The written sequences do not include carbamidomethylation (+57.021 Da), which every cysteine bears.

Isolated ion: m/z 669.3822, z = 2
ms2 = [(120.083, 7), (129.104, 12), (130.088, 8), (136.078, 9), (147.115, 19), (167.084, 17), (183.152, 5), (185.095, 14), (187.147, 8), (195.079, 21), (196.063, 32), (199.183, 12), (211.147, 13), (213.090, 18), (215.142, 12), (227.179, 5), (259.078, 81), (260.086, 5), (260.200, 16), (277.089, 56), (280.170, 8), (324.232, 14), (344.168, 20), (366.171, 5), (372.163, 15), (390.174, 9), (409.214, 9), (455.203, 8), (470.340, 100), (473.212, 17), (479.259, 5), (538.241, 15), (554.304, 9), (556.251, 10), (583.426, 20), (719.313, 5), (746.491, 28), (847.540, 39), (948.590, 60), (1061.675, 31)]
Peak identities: y1 +K 147.115; y2 +L 260.200; y4 +PL 470.340; y5 +L 583.426; y6 +Y 746.491; y7 +T 847.540; y8 +T 948.590; y9 +I 1061.675; b2 +EM[Oxidation] 277.089; b3 +I 390.174; y1-H2O 129.104; y1-NH3 130.088; b2-CH4SO 213.090; b2-H2O 259.078; b3-H2O 372.163; b4-H2O 473.212; LP-CO internal 183.152; IT-CO internal 187.147; LL-CO internal 199.183; LP internal 211.147; IT internal 215.142; LL internal 227.179; LPL internal 324.232; TTY internal 366.171; ITTY internal 479.259; immonium Y 136.078
Top hit: EM[Oxidation]ITTYLPLLK
Match probability: 0.99
Modified residues: oxidation on M2
Formula: C62H104N12O18S
Monoisotopic mass: 1336.7312 Da
Precursor error: +13.9 ppm
Species: Brochothrix thermosphacta

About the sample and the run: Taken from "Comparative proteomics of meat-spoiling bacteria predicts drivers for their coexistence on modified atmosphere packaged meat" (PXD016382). Sample details: material: bacterial cells; medium: meat simulation medium; time: exponential growth phase. Peptides were produced with trypsin as the protease. The instrument in this experiment was Q Exactive HF-X; ions were fragmented by HCD.